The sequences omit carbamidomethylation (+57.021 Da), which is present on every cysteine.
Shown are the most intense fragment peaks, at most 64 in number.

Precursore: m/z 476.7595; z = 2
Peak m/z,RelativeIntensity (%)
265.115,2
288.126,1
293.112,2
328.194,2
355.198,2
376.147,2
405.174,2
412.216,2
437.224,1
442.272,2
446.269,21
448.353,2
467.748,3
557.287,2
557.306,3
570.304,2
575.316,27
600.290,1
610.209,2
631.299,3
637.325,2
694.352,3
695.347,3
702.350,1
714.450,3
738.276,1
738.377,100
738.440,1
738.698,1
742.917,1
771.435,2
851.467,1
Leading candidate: TLYETGIR (prob. 99%)
Formula: C42H69N11O14 | Intensity explained: 78% | Cleavages seen: 4 of 7 | Protein: RagB/SusD domain protein (Fjoh_2044, A5FI96) | Location: 381-388 | Organism: Flavobacterium johnsoniae | Order not shown by the fragments: T5-R8
Assignments:
- YE internal, 293.112
- y3-NH3, 328.194
- y4, 446.269
- parent-H2O++, 467.748
- y5-H2O, 557.306
- y5, 575.316
- y6, 738.377
- y7, 851.467

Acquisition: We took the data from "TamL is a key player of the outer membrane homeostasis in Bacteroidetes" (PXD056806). The sample derives from Flavobacterium johnsoniae. The sample: medium: CYE medium. enzyme=trypsin. Acquisition was done on timsTOF Pro.